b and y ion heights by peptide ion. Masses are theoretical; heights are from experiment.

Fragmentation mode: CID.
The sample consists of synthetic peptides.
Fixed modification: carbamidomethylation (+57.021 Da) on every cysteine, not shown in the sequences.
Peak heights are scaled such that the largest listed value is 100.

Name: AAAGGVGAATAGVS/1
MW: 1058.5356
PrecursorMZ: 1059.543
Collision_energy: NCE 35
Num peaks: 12
484.251 1 b(7)
555.289 4 b(8)
626.326 7 b(9)
633.320 4 y(8)
727.373 10 b(10)
732.389 1 y(9)
789.410 1 y(10)
798.410 20 b(11)
846.432 4 y(11)
855.432 18 b(12)
917.469 5 y(12)
954.500 100 b(13)

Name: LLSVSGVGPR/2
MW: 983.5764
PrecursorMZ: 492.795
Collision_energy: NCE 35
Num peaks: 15
227.175 25 b(2)
272.172 4 y(2)
314.207 6 b(3)
329.193 20 y(3)
379.711 5 y(8)^2
413.276 3 b(4)
428.262 4 y(4)
436.253 5 y(9)^2
485.283 11 y(5)
572.315 31 y(6)
656.398 4 b(7)
671.383 10 y(7)
713.419 2 b(8)
758.416 100 y(8)
871.500 2 y(9)

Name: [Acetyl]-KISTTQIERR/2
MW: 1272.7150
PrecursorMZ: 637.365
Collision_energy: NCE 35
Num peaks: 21
284.197 34 b(2)
331.220 100 y(2)
351.195 1 b(6)^2
371.229 10 b(3)
401.730 4 y(6)^2
407.737 2 b(7)^2
452.254 10 y(7)^2
460.263 11 y(3)
472.277 5 b(4)
495.770 42 y(8)^2
550.309 11 b(9)^2
552.312 53 y(9)^2
573.347 19 y(4)
701.405 13 y(5)
802.453 11 y(6)
814.467 8 b(7)
903.501 5 y(7)
943.509 64 b(8)
990.533 10 y(8)
1099.611 71 b(9)
1103.617 2 y(9)

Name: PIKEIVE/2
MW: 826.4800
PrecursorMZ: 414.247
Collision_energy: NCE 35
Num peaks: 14
148.060 50 y(1)
211.144 17 b(2)
247.129 23 y(2)
309.179 2 y(5)^2
339.239 13 b(3)
340.721 48 b(6)^2
360.213 6 y(3)
365.721 4 y(6)^2
468.282 12 b(4)
489.255 4 y(4)
581.366 27 b(5)
617.350 77 y(5)
680.434 100 b(6)
730.435 19 y(6)